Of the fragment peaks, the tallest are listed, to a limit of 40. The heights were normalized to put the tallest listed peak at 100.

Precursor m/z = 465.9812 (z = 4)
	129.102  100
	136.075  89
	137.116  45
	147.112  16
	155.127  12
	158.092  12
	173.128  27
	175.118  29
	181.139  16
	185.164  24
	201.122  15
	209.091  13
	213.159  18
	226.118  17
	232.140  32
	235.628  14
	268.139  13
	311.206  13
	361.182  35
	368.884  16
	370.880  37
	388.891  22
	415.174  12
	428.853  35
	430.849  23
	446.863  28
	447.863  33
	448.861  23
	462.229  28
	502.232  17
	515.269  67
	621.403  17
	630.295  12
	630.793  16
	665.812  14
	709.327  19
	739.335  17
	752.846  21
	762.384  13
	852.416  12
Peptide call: DKLSSADDHRVNSGFGR (confidence 0.90)
Elemental formula: C76H121N27O28
Calculated monoisotopic mass: 1859.8874 Da
Precursor mass error: +4.4 ppm
Backbone bonds with an ion: 7 of 16
Annotation:
	129.102  100 [none]
	136.075  89 [none]
	137.116  45 [none]
	147.112  16 [none]
	155.127  12 [none]
	158.092  12 [y1-NH3]
	173.128  27 [none]
	175.118  29 [y1]
	181.139  16 [none]
	185.164  24 [none]
	201.122  15 [none]
	209.091  13 [none]
	213.159  18 [none]
	226.118  17 [b2-H2O]
	232.140  32 [y2]
	235.628  14 [none]
	268.139  13 [none]
	311.206  13 [none]
	361.182  35 [none]
	368.884  16 [none]
	370.880  37 [none]
	388.891  22 [none]
	415.174  12 [none]
	428.853  35 [none]
	430.849  23 [none]
	446.863  28 [none]
	447.863  33 [none]
	448.861  23 [none]
	462.229  28 [none]
	502.232  17 [y14+++]
	515.269  67 [y9++]
	621.403  17 [none]
	630.295  12 [y11++]
	630.793  16 [y11++ 13C]
	665.812  14 [y12++]
	709.327  19 [y13++]
	739.335  17 [none]
	752.846  21 [y14++]
	762.384  13 [none]
	852.416  12 [none]

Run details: Sampled organism(s): Homo sapiens. The study asks how the phosphatase POPX2 influences later stages of cancer metastasis, possibly through angiogenesis. The secretome of POPX2-knockdown and control MDA-MB-231 breast cancer cells was compared by SILAC quantitative proteomics, with three sample sets each split into fractions. Sample conditions: strain: MDA-MB-231; material: conditioned medium (secretome); method: SILAC, Q Exactive. The sample was digested using trypsin. Fragmentation used: HCD.